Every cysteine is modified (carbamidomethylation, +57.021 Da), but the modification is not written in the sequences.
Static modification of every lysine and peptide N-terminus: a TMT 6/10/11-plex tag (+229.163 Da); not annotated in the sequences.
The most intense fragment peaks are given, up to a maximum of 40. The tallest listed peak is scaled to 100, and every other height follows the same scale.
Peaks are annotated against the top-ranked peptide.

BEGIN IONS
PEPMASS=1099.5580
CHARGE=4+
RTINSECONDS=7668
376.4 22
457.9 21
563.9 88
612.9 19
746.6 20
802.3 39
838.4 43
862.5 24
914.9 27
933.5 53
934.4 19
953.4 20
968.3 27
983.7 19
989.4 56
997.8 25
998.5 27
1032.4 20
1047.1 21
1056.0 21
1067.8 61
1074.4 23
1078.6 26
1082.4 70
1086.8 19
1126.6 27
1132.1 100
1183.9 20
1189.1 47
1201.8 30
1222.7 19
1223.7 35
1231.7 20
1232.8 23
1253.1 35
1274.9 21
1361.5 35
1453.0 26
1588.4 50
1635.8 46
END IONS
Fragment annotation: 376.4 [y1], 457.9 [b4^2], 563.9 [b6^2], 802.3 [y4], 838.4 [y12^2], 933.5 [y5], 934.4 [y5+i], 983.7 [y23^3 or a5], 989.4 [b14^2], 1032.4 [y6], 1067.8 [y16^2], 1082.4 [b15^2], 1126.6 [b6], 1183.9 [b7], 1231.7 [y8], 1253.1 [b18^2], 1274.9 [y19^2]
Sequence: TIIKPDGTYGTQNEWVLETDGCNLAQVMCHEK (90%)
Modified residues: only the fixed ones
Formula: C182[13C]12H307N46[15N]3O60S3
Error: +1.7 ppm
Intensity explained: 47%
Bonds covered: 14 of 31
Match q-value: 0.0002
Protein match: DNA-directed RNA polymerase subunit (PAPYR_1390, A0ABQ8USU9)
Residues: 1321-1352
Taxon: Paratrimastix pyriformis
Neutral mass: 4394.203 Da

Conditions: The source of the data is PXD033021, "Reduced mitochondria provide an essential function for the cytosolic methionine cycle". The material is from Paratrimastix pyriformis. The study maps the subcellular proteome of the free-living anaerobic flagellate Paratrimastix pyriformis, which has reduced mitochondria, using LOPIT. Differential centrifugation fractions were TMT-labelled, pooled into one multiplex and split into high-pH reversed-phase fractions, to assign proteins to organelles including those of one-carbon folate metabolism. Experimental condition: material: cells; tmt channels: differential centrifugation subcellular fractions (LOPIT). Digestion was done with trypsin. The spectra come from Orbitrap Fusion, and fragmentation was by CID. Fragment tolerance: 0.5 m/z.